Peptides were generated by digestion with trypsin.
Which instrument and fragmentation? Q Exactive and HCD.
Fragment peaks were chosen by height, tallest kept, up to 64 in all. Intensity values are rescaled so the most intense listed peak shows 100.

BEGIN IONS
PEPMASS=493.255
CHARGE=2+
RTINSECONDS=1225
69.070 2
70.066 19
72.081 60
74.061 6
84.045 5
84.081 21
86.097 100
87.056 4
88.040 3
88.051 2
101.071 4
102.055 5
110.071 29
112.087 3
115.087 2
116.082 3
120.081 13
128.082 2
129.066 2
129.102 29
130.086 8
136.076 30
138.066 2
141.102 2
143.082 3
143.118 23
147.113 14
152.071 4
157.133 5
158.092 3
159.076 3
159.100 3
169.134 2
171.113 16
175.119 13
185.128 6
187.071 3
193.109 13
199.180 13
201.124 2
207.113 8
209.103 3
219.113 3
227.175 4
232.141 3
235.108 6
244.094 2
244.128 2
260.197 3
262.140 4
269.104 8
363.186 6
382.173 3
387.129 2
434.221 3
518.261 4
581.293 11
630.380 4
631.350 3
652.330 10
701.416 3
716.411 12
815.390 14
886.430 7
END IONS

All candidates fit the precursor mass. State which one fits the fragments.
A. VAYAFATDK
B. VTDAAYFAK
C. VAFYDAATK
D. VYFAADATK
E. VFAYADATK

Result: A, VAYAFATDK. For the b and y ions, the match counts are 9 for A, 3 for B, 4 for C, 3 for D and 3 for E.

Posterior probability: 99%
Peak annotations: imm(V) (72.081); imm(T) (74.061); imm(K-17) (84.081); imm(D) (88.040); imm(F) (120.081); y_1-18 (129.102); y_1-17 (130.086); imm(Y) (136.076); a_2 (143.118); y_1 (147.113); b_2 (171.113); y_4-17^2+ (209.103); y_2-18 (244.128); y_2 (262.140); y_3 (363.186); int YAF (382.173); y_4 (434.221); y_5 (581.293); y_6 (652.330); y_7 (815.390); y_8 (886.430)